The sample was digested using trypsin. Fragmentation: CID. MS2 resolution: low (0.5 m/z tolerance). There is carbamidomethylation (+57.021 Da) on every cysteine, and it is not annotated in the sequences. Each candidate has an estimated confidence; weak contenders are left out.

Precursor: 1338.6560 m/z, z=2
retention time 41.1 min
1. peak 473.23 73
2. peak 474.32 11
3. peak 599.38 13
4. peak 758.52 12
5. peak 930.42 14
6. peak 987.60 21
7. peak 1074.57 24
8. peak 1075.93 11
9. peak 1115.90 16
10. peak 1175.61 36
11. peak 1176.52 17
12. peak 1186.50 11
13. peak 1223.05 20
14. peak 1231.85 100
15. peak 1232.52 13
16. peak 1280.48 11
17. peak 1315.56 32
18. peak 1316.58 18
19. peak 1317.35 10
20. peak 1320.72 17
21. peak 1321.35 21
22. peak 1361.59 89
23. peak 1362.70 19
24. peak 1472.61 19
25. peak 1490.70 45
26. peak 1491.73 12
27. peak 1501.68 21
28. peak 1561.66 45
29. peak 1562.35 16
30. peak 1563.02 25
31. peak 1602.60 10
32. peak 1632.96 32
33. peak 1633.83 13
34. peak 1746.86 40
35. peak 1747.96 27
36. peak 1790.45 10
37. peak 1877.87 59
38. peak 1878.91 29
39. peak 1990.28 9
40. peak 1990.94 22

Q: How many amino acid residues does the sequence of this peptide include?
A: Peptide length = 27 residues.

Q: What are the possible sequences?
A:
- VDKGQASIMNAAEGETSTQGLDGLGAR 99%

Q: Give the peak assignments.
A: y5 at 473.23, y8 at 758.52, y10 at 987.60, y11 at 1074.57, y12 at 1175.61, y14 at 1361.59, y15 at 1490.70, y16 at 1561.66, y17 at 1632.96, y18 at 1746.86, y19 at 1877.87, y20 at 1990.94, y25²⁺ at 1231.85, b6 at 599.38, b9 at 930.42, b12 at 1186.50, b13 at 1315.56, b15 at 1501.68, b16 at 1602.60, y15-H2O at 1472.61, y5 M+1 at 474.32, y12 M+1 at 1176.52, b13 M+1 at 1316.58, y14 M+1 at 1362.70, y15 M+1 at 1491.73, y17 M+1 at 1633.83, y18 M+1 at 1747.96, y19 M+1 at 1878.91

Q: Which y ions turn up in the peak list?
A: y5, y8, y10, y11, y12, y14, y15, y16, y17, y18, y19, y20 and y25.

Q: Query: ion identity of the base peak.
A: You are looking at y25²⁺ at m/z 1231.85, which corresponds to the last 25 residues (KGQASIMNAAEGETSTQGLDGLGAR), charge 2+.

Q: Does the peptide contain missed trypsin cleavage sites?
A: 1, C-terminal to K3.

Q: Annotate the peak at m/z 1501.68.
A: It is b15 at m/z 1501.68: the first 15 residues (VDKGQASIMNAAEGE), charge 1+.